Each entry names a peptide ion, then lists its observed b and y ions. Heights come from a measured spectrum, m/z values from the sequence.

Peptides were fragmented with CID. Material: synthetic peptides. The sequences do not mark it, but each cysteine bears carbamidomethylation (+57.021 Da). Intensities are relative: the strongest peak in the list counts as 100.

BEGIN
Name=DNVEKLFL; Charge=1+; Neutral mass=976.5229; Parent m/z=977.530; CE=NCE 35
279.1703   0.2 = y2
329.1456   4.9 = b3
392.2544   0.2 = y3
458.1881   19.9 = b4
520.3494   8.4 = y4
586.2831   13.6 = b5
649.3920   5.6 = y5
699.3672   100.0 = b6
748.4603   1.9 = y6
846.4356   89.5 = b7
862.5033   16.6 = y7
END

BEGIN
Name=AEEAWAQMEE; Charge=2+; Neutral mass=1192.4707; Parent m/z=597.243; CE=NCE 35
201.0870   2.8 = b2
277.1030   2.7 = y2
330.1296   2.2 = b3
401.1667   10.2 = b4
408.1435   18.9 = y3
536.2021   21.4 = y4
587.2460   100.0 = b5
607.2392   54.4 = y5
658.2831   20.7 = b6
786.3417   13.8 = b7
793.3185   8.7 = y6
864.3557   2.7 = y7
917.3822   5.7 = b8
993.3982   0.4 = y8
1046.4248   8.6 = b9
1122.4408   0.1 = y9
END

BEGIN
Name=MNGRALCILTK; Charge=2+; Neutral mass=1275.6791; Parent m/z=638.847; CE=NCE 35
246.0907   5.3 = b2
248.1605   25.1 = y2
303.1122   0.8 = b3
322.1709   0.6 = b6²⁺
361.2445   17.3 = y3
374.2253   0.6 = y6²⁺
402.1862   5.9 = b7²⁺
458.7282   7.6 = b8²⁺
459.2133   11.5 = b4
474.3286   10.0 = y4
487.7944   1.5 = y8²⁺
515.2703   4.1 = b9²⁺
516.3051   9.6 = y9²⁺
530.2504   12.1 = b5
565.7941   19.2 = b10²⁺
573.3266   10.2 = y10²⁺
634.3593   0.8 = y5
643.3344   4.6 = b6
747.4433   6.1 = y6
803.3651   20.8 = b7
818.4804   8.2 = y7
916.4492   57.8 = b8
974.5815   0.9 = y8
1029.5332   100.0 = b9
1031.6030   7.1 = y9
1130.5809   39.7 = b10
1145.6460   0.6 = y10
END

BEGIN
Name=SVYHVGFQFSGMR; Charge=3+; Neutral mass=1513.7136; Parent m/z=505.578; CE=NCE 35
175.1190   1.2 = y1
182.0941   0.2 = y3²⁺
187.1077   6.3 = b2
225.6101   0.9 = y4²⁺
244.1186   0.1 = b4²⁺
299.1443   5.0 = y5²⁺
306.1594   1.0 = y2
322.1635   0.4 = b6²⁺
350.1711   0.3 = b3
363.1736   14.2 = y6²⁺
363.1809   14.2 = y3
395.6978   1.5 = b7²⁺
436.7078   2.1 = y7²⁺
450.2129   26.1 = y4
459.7271   26.6 = b8²⁺
465.2185   1.4 = y8²⁺
487.2299   5.4 = b4
514.7527   0.6 = y9²⁺
533.2612   9.0 = b9²⁺
576.7773   7.5 = b10²⁺
583.2822   1.4 = y10²⁺
586.2984   1.6 = b5
597.2814   27.5 = y5
605.2880   1.2 = b11²⁺
643.3198   3.0 = b6
664.8138   100.0 = y11²⁺
670.8082   1.0 = b12²⁺
714.3481   1.1 = y12²⁺
725.3399   1.9 = y6
790.3882   4.4 = b7
872.4083   0.5 = y7
918.4468   4.9 = b8
929.4298   0.6 = y8
1028.4982   0.8 = y9
1065.5153   0.4 = b9
END

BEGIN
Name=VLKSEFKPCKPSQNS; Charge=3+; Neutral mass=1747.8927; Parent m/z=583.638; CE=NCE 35
171.1310   0.2 = b3²⁺
213.1598   3.5 = b2
220.0928   1.0 = y2
279.1683   0.5 = b5²⁺
341.2547   3.4 = b3
348.1514   0.8 = y3
416.7500   4.5 = b7²⁺
428.2867   3.7 = b4
435.1834   0.9 = y4
459.2109   20.7 = y8²⁺
465.2764   1.5 = b8²⁺
523.2584   6.7 = y9²⁺
532.2361   11.1 = y5
545.2917   7.7 = b9²⁺
557.3293   15.0 = b5
596.7926   15.0 = y10²⁺
609.3392   1.3 = b10²⁺
657.8655   0.8 = b11²⁺
660.3311   3.6 = y6
661.3139   8.0 = y11²⁺
701.3816   2.0 = b12²⁺
704.8299   100.0 = y12²⁺
765.4109   10.8 = b13²⁺
768.8774   99.5 = y13²⁺
820.3618   2.5 = y7
822.4323   2.8 = b14²⁺
825.4194   11.2 = y14²⁺
832.4927   7.1 = b7
917.4146   18.1 = y8
929.5455   0.3 = b8
1045.5095   0.4 = y9
1089.5762   0.1 = b9
1192.5779   0.6 = y10
1217.6711   0.1 = b10
1408.6526   0.1 = y12
END

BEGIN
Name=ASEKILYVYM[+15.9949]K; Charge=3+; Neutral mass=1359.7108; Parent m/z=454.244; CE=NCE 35
147.1128   2.4 = y1
159.0764   8.2 = b2
229.1094   4.1 = y3²⁺
265.1526   1.6 = b5²⁺
278.6436   31.2 = y4²⁺
288.1190   1.8 = b3
294.1482   7.7 = y2
321.6947   20.0 = b6²⁺
360.1753   57.4 = y5²⁺
403.2263   29.9 = b7²⁺
416.2140   4.3 = b4
416.7173   12.8 = y6²⁺
457.2115   2.7 = y3
473.2593   1.2 = y7²⁺
529.2980   16.8 = b5
534.2922   2.5 = b9²⁺
537.3068   6.6 = y8²⁺
556.2800   78.8 = y4
601.8281   100.0 = y9²⁺
607.8099   2.4 = b10²⁺
642.3821   50.1 = b6
645.3441   41.2 = y10²⁺
719.3433   36.8 = y5
805.4454   46.0 = b7
832.4274   1.7 = y6
904.5139   2.6 = b8
945.5114   0.8 = y7
1067.5771   0.1 = b9
END

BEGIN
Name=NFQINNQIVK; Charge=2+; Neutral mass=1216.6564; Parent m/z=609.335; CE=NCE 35
246.1812   6.4 = y2
262.1186   20.7 = b2
301.1870   3.8 = y5²⁺
358.2085   6.0 = y6²⁺
359.2653   16.3 = y3
390.1772   30.2 = b3
414.7505   6.1 = y7²⁺
478.7798   41.6 = y8²⁺
487.3239   16.5 = y4
503.2613   28.2 = b4
552.3140   100.0 = y9²⁺
617.3042   4.8 = b5
715.4097   38.9 = y6
731.3471   16.9 = b6
828.4938   37.0 = y7
859.4057   10.2 = b7
956.5524   38.1 = y8
972.4897   11.0 = b8
1071.5582   30.7 = b9
1103.6207   9.4 = y9
END

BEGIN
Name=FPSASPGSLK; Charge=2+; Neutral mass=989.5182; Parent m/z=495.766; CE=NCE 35
147.1128   0.8 = y1
245.1284   22.9 = b2
251.1552   0.3 = y5²⁺
260.1969   3.6 = y2
294.6712   0.6 = y6²⁺
330.1898   0.1 = y7²⁺
332.1605   3.6 = b3
347.2289   0.6 = y3
373.7058   1.5 = y8²⁺
403.1976   3.1 = b4
404.2504   1.4 = y4
422.2322   100.0 = y9²⁺
490.2296   1.0 = b5
501.3031   4.4 = y5
587.2824   0.1 = b6
588.3351   14.8 = y6
644.3038   0.3 = b7
659.3723   10.0 = y7
731.3359   0.6 = b8
746.4043   56.1 = y8
843.4570   5.1 = y9
844.4199   4.8 = b9
END

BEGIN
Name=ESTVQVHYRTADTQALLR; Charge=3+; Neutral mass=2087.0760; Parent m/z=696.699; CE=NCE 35
288.2030   0.4 = y2
318.1296   3.3 = b3
351.2189   1.8 = y6²⁺
391.1956   0.8 = b7²⁺
401.2871   4.1 = y3
417.1980   2.1 = b4
444.2509   1.5 = y8²⁺
472.3242   7.8 = y4
545.2566   2.0 = b5
550.7778   2.7 = b9²⁺
572.8253   23.8 = y10²⁺
600.3828   6.5 = y5
601.3016   11.7 = b10²⁺
636.8202   17.5 = b11²⁺
644.3250   3.8 = b6
654.3569   51.0 = y11²⁺
701.4304   17.7 = y6
722.8864   100.0 = y12²⁺
744.8575   7.5 = b13²⁺
772.4206   61.6 = y13²⁺
781.3839   3.7 = b7
808.8868   1.7 = b14²⁺
816.4574   15.0 = y7
836.4499   86.9 = y14²⁺
844.4053   5.6 = b15²⁺
885.9841   19.2 = y15²⁺
887.4945   15.3 = y8
900.9474   5.1 = b16²⁺
936.5079   23.5 = y16²⁺
944.4472   9.8 = b8
957.4894   4.4 = b17²⁺
988.5422   13.1 = y9
1100.5483   0.6 = b9
1272.6332   0.5 = b11
1387.6600   0.3 = b12
1488.7078   0.2 = b13
END

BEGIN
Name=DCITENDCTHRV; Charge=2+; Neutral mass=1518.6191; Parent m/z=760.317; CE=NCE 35
274.1874   9.7 = y2
276.0649   13.9 = b2
389.1489   7.5 = b3
394.1794   0.7 = y6²⁺
411.2463   15.0 = y3
451.2009   2.1 = y7²⁺
490.1966   8.8 = b4
512.2939   14.5 = y4
515.7222   2.4 = y8²⁺
566.2460   26.8 = y9²⁺
619.2392   3.6 = b5
622.7880   31.3 = y10²⁺
672.3246   45.3 = y5
701.7773   87.5 = b11²⁺
702.8033   100.0 = y11²⁺
733.2821   4.3 = b6
787.3516   24.5 = y6
848.3091   9.0 = b7
901.3945   59.7 = y7
1008.3397   1.5 = b8
1030.4370   40.7 = y8
1109.3875   1.7 = b9
1131.4847   80.5 = y9
1244.5688   13.1 = y10
1246.4463   12.4 = b10
1402.5475   0.1 = b11
1404.5995   0.1 = y11
END

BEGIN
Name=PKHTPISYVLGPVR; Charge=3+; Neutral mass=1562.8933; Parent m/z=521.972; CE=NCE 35
175.1190   2.4 = y1
182.1106   0.1 = b3²⁺
186.1237   3.1 = y3²⁺
214.6344   0.5 = y4²⁺
226.1550   1.8 = b2
271.1765   3.7 = y5²⁺
274.1874   3.4 = y2
281.1608   1.8 = b5²⁺
320.7107   4.0 = y6²⁺
337.7029   4.9 = b6²⁺
363.2139   1.9 = b3
371.2401   25.5 = y3
381.2189   2.5 = b7²⁺
402.2423   2.0 = y7²⁺
428.2616   100.0 = y4
445.7584   0.1 = y8²⁺
462.7505   4.1 = b8²⁺
464.2616   4.2 = b4
502.3004   5.1 = y9²⁺
512.2847   45.6 = b9²⁺
541.3456   80.2 = y5
550.8268   6.5 = y10²⁺
561.3143   16.4 = b5
568.8268   60.3 = b10²⁺
597.3375   20.1 = b11²⁺
601.3506   3.0 = y11²⁺
640.4141   13.2 = y6
645.8639   6.9 = b12²⁺
669.8801   8.2 = y12²⁺
674.3984   4.3 = b6
695.3981   3.2 = b13²⁺
733.9276   1.0 = y13²⁺
761.4304   2.6 = b7
803.4774   3.3 = y7
890.5094   4.2 = y8
924.4938   3.0 = b8
1003.5935   0.1 = y9
1023.5622   3.7 = b9
1100.6462   0.2 = y10
1136.6462   0.1 = b10
1193.6677   0.4 = b11
END

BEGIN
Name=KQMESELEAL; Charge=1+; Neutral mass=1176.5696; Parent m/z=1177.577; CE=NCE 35
332.1816   0.1 = y3
388.2013   0.8 = b3
445.2657   0.2 = y4
517.2439   3.9 = b4
574.3083   0.2 = y5
604.2759   2.9 = b5
661.3403   0.9 = y6
733.3185   13.8 = b6
790.3829   4.2 = y7
846.4026   32.3 = b7
921.4234   2.6 = y8
975.4452   77.1 = b8
1046.4823   100.0 = b9
1049.4819   2.9 = y9
END

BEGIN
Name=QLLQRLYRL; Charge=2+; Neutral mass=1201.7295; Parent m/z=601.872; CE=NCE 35
242.1499   4.4 = b2
288.2030   1.2 = y2
355.2340   6.0 = b3
424.7587   3.7 = y6²⁺
451.2664   14.9 = y3
458.2742   0.6 = b7²⁺
481.3007   4.5 = y7²⁺
483.2926   0.6 = b4
536.3247   100.0 = b8²⁺
537.8428   3.9 = y8²⁺
564.3504   13.0 = y4
639.3937   4.4 = b5
752.4777   5.3 = b6
848.5101   1.8 = y6
915.5411   4.4 = b7
1071.6422   1.0 = b8
END